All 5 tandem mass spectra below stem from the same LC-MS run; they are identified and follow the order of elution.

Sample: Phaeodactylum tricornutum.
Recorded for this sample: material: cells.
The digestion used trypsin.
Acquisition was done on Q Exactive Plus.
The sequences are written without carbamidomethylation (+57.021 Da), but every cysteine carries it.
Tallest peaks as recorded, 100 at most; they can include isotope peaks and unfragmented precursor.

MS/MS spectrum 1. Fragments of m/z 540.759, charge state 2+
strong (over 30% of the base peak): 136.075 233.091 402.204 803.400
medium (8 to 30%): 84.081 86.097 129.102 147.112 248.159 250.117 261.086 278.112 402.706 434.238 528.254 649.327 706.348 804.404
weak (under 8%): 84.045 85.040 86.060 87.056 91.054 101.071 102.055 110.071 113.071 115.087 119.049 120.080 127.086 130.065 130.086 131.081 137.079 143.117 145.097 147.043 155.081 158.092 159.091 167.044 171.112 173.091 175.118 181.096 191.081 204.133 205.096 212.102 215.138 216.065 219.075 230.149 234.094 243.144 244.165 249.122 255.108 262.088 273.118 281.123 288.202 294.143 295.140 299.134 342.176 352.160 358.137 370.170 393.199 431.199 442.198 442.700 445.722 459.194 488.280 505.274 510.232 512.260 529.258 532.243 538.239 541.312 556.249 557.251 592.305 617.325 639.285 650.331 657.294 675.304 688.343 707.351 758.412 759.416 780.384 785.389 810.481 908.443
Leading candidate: YNPGGSAWTK
Reliability: confident, 99%
Bond coverage: 8 of 9; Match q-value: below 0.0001; Observed mass: 1079.503 Da
Fragment annotation: 136.075 = immonium Y; 803.400 = y_8; 402.204 = y_8(2+); 706.348 = y_7; 278.112 = b_2; 261.086 = b_2-NH3; 129.102 = y_1-H2O; 402.706 = y_8(2+)+i; 147.112 = y_1; 804.404 = y_8+i; 84.081 = immonium K-NH3; 248.159 = y_2; 250.117 = a_2; 434.238 = y_3; 649.327 = y_6; 370.170 = int PGGSA; 556.249 = int PGGSAW; 707.351 = y_7+i; 159.091 = immonium W; 130.086 = y_1-NH3; 155.081 = int PG; 212.102 = int NP; 137.079 = immonium Y+i; 299.134 = int PGGS; 505.274 = y_4; 785.389 = y_8-H2O; 592.305 = y_5; 127.086 = int PG-CO; 230.149 = y_2-H2O; 650.331 = y_6+i; 87.056 = immonium N; 273.118 = int GGSA; 688.343 = y_7-H2O; 557.251 = int PGGSAW+i; 393.199 = y_8-H2O(2+); 358.137 = b_3-NH3; 262.088 = b_2-NH3+i; 532.243 = precursor-NH3(2+)

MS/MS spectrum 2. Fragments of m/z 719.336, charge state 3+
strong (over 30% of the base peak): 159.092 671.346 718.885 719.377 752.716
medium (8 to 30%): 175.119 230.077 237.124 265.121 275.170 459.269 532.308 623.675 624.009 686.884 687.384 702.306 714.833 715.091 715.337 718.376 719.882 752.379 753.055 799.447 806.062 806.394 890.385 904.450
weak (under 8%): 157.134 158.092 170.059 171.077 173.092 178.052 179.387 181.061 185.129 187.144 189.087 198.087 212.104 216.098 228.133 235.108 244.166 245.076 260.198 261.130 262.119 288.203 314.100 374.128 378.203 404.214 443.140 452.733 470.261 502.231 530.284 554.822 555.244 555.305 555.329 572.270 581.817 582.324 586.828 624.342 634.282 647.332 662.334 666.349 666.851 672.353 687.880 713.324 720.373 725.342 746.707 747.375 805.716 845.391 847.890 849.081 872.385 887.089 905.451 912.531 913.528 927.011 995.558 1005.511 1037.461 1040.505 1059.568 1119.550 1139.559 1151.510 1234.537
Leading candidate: GGDSGKAESTFNTWADKEGAK
Reliability: confident, 99%
Bond coverage: 12 of 20; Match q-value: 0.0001; Observed mass: 2154.986 Da
Fragment annotation: 159.092 = immonium W; 904.450 = y_8; 890.385 = b_10; 532.308 = y_5; 702.306 = b_8; 275.170 = y_3; 230.077 = b_3; 647.332 = y_6; 905.451 = y_8+i; 872.385 = b_10-H2O; 1119.550 = y_10; 1005.511 = y_9; 404.214 = y_4; 713.324 = precursor-H2O(3+); 1234.537 = b_13-H2O; 1037.461 = b_11; 374.128 = b_5; 1151.510 = b_12; 502.231 = b_6; 452.733 = y_8(2+); 555.244 = b_7-H2O

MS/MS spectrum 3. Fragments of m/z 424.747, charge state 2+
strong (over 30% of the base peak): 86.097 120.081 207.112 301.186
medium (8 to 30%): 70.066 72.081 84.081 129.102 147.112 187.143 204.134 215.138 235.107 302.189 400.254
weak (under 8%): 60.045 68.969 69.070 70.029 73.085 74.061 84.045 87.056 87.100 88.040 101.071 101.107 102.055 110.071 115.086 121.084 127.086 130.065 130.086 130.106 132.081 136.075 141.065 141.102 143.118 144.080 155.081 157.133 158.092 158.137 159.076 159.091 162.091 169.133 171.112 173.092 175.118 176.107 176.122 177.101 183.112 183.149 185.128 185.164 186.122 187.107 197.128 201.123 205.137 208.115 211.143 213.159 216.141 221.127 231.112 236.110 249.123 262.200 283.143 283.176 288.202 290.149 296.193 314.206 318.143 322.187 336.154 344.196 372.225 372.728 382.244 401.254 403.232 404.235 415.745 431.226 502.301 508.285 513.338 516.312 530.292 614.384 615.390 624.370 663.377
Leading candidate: SFTLVPGK
Reliability: confident, 99%
Bond coverage: 6 of 7; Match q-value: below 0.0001; Observed mass: 847.479 Da
Fragment annotation: 207.112 = a_2; 301.186 = y_3; 120.081 = immonium F; 86.097 = immonium L/I; 72.081 = immonium V; 129.102 = y_1-H2O; 235.107 = b_2; 204.134 = y_2; 147.112 = y_1; 70.066 = immonium P; 215.138 = int TL; 400.254 = y_4; 84.081 = immonium K-NH3; 302.189 = y_3+i; 187.143 = int TL-CO; 60.045 = a_1; 208.115 = a_2+i; 614.384 = y_6; 130.086 = y_1-NH3; 283.176 = y_3-H2O; 318.143 = b_3-H2O; 74.061 = immonium T; 197.128 = int VP; 336.154 = b_3; 186.122 = y_2-H2O; 169.133 = int VP-CO; 155.081 = int PG; 372.225 = y_7-H2O(2+); 513.338 = y_5; 87.100 = immonium L/I+i; 121.084 = immonium F+i; 431.226 = b_4-H2O; 221.127 = int FT-CO; 249.123 = int FT; 127.086 = int PG-CO; 185.164 = int LV-CO; 401.254 = y_4+i; 615.390 = y_6+i; 530.292 = b_5-H2O; 236.110 = b_2+i; 314.206 = int TLV; 415.745 = precursor-H2O(2+); 101.107 = immonium K; 372.728 = y_7-H2O(2+)+i; 213.159 = int LV; 187.107 = y_2-NH3; 382.244 = y_4-H2O; 205.137 = y_2+i; 130.106 = y_1-H2O+i; 231.112 = int FT-H2O; 216.141 = int TL+i; 73.085 = immonium V+i

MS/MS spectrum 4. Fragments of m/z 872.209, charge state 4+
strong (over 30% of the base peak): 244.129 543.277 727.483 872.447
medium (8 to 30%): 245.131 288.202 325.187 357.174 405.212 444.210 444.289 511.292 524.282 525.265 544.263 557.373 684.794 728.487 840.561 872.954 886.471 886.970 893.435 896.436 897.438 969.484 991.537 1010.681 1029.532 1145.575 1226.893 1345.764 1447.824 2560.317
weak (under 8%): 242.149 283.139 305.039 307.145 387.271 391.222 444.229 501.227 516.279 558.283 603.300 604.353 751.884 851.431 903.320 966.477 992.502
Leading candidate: APSSTVPGAGAIGSSSSGGAAAGGALTGDYGLLGLLGVIR
Reliability: fairly confident, 90%
Bond coverage: 11 of 39; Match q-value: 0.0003; Observed mass: 3484.807 Da
Fragment annotation: 727.483 = y_7; 543.277 = b_6; 896.436 = b_11; 444.289 = y_4; 525.265 = b_6-H2O; 840.561 = y_8; 288.202 = y_2; 1345.764 = y_13; 444.210 = b_5; 728.487 = y_7+i; 991.537 = b_12-H2O; 1010.681 = y_10; 897.438 = b_11+i; 557.373 = y_5; 325.187 = int VPGA; 387.271 = y_3; 242.149 = int GAI; 283.139 = int PGAG

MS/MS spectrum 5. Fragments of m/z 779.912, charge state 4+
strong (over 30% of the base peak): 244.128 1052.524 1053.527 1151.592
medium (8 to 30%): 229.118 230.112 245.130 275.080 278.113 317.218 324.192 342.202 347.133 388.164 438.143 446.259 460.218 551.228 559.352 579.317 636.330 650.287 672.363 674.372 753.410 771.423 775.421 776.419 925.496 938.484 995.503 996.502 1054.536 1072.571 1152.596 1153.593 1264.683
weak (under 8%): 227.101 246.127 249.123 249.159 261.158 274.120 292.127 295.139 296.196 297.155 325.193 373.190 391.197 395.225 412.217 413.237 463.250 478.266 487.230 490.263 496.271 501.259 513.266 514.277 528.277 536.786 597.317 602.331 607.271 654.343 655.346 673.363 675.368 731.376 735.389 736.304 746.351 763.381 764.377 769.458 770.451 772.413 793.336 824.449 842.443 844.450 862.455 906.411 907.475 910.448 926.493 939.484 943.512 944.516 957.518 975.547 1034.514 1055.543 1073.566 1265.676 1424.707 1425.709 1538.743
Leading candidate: EVLATTGVATFIVLYNCLVGGYTDLEGIK
Reliability: confident, 99%
Bond coverage: 20 of 28; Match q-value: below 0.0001; Observed mass: 3115.619 Da
Fragment annotation: 1052.524 = y_10; 1053.527 = y_10+i; 1151.592 = y_11; 1152.596 = y_11+i; 229.118 = b_2; 995.503 = y_9; 775.421 = y_7; 324.192 = b_3-H2O; 1054.536 = y_10+2i; 317.218 = y_3; 559.352 = y_5; 438.143 = int YNC; 771.423 = b_8; 278.113 = int YN; 925.496 = b_10-H2O; 674.372 = y_6; 446.259 = y_4; 938.484 = y_8; 996.502 = y_9+i; 753.410 = b_8-H2O; 1264.683 = y_12; 551.228 = int LYNC; 776.419 = y_7+i; 275.080 = int NC; 1153.593 = y_11+2i; 388.164 = int NCL; 1072.571 = b_11-H2O; 342.202 = b_3; 672.363 = b_7; 654.343 = b_7-H2O; 926.493 = b_10-H2O+i; 395.225 = b_4-H2O; 1073.566 = b_11-H2O+i; 943.512 = b_10; 246.127 = int CL-CO; 496.271 = b_5-H2O; 487.230 = int NCLV; 514.277 = b_5; 1424.707 = y_13; 842.443 = b_9; 939.484 = y_8+i; 1034.514 = y_10-H2O; 824.449 = b_9-H2O; 413.237 = b_4; 274.120 = int CL; 597.317 = b_6-H2O; 373.190 = int CLV; 1538.743 = y_14; 1265.676 = y_12+i; 1055.543 = y_10+3i; 261.158 = int FI; 655.346 = b_7-H2O+i; 490.263 = int VLYN; 944.516 = b_10+i; 1425.709 = y_13+i; 325.193 = b_3-H2O+i; 249.123 = int TF; 391.197 = int LYN; 673.363 = b_7+i